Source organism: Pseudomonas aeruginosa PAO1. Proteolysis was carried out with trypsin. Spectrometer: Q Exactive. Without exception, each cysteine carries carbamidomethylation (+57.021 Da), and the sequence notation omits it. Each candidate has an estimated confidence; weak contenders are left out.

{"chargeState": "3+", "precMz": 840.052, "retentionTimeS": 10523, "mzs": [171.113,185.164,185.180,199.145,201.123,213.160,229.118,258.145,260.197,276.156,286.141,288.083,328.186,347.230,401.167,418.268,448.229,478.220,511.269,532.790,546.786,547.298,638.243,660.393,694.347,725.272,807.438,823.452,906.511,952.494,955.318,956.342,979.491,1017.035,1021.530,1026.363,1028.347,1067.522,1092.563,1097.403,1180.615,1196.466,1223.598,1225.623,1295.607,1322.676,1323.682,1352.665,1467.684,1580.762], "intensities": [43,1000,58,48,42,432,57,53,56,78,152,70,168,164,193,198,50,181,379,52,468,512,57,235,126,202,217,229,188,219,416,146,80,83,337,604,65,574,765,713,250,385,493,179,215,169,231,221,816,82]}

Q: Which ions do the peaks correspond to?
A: 276.156 is y2, 478.220 is y4, 638.243 is y5, 725.272 is y6, 955.318 is y8, 1026.363 is y9, 1097.403 is y10, 1196.466 is y11, 694.347 is b7, 807.438 is b8, 906.511 is b9, 1021.530 is b10, 511.269 is b10++, 1092.563 is b11, 546.786 is b11++, 1223.598 is b12, 1322.676 is b13, 258.145 is y2-H2O, 448.229 is b5-H2O, 171.113 is int(GL), 185.164 is int(LV-CO), 199.145 is int(VV), 201.123 is int(LD-CO), 213.160 is int(LV), 229.118 is int(LD), 286.141 is int(GLD), 328.186 is int(DLV), 1323.682 is b13 isotope

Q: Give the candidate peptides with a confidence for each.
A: LASHGLDLVDAMVVAADDSCSDEK - 99%